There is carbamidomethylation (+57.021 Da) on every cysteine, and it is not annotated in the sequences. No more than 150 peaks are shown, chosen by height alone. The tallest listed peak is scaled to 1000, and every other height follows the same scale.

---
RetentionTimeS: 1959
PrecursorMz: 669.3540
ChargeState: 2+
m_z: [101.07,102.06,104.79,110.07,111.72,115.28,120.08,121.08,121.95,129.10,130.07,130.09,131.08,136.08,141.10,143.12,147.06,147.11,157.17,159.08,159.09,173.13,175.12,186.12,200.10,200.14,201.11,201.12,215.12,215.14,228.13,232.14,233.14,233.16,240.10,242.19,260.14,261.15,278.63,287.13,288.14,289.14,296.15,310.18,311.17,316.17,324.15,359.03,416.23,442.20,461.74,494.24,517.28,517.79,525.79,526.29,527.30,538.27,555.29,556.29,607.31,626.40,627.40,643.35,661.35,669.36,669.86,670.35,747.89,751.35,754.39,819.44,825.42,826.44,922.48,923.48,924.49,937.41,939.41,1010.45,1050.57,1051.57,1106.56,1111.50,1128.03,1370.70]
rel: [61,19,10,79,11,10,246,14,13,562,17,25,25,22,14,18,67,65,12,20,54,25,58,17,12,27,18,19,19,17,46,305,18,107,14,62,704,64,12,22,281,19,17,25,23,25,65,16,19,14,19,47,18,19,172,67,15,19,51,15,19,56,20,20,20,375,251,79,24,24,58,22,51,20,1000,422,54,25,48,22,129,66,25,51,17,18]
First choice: [Carbamyl]-MLKPAFIFDGR (firm, 99%)
Calculated mass: 1336.6962 Da
Bonds covered: 8 of 10
Stretches of unproven order: M1-L2, F8-D9
Ion assignments:
175.12 → y1
232.14 → y2
494.24 → y4
607.31 → y5
754.39 → y6
825.42 → y7
922.48 → y8
461.74 → y8 2+
1050.57 → y9
525.79 → y9 2+
288.14 → b2
416.23 → b3
1106.56 → b9
147.06 → a1
260.14 → a2
669.36 → precursor 2+
242.19 → internal LK
316.17 → internal PAF
120.08 → immonium F
121.08 → immonium F isotope
233.14 → y2 isotope
261.15 → a2 isotope
289.14 → b2 isotope
526.29 → y9 2+ isotope
669.86 → precursor 2+ isotope
826.44 → y7 isotope
923.48 → y8 isotope
924.49 → y8 2nd isotope
1051.57 → y9 isotope

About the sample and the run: Sample organism: Homo sapiens. Experimental condition: run type: fraction series; strain: MHCC97H; material: cells; health: hepatocellular carcinoma; method: Q Exactive, data-dependent LC-MS/MS; fraction: fraction 15. Method used for fragmentation: HCD.